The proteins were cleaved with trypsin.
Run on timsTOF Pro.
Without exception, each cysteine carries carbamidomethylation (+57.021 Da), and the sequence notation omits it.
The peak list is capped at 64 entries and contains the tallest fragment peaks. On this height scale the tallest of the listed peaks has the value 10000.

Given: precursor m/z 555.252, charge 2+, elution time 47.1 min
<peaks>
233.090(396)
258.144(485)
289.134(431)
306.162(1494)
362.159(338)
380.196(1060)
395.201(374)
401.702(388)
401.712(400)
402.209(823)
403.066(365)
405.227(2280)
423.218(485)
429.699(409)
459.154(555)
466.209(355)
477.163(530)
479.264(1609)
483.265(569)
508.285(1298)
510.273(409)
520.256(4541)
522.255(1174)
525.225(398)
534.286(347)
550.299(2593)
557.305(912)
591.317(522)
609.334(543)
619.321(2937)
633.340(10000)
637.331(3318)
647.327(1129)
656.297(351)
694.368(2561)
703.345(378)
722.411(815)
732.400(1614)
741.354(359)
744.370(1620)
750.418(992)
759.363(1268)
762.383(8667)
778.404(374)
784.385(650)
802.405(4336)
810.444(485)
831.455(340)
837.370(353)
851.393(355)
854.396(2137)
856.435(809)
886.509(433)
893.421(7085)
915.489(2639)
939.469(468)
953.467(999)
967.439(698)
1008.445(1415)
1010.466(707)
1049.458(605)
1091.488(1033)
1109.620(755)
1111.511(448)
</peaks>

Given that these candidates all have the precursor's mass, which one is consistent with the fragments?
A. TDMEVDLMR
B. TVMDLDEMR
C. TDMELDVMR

Candidate C. A count of matched b and y ions gives 6 for A, 2 for B and 8 for C.

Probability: 0.99
Ion assignments:
633.340	y5
762.383	y6
893.421	y7
520.256	y4
405.227	y3
744.370	y6-H2O
306.162	y2
1008.445	y8
459.154	b4-H2O
477.163	b4
289.134	y2-NH3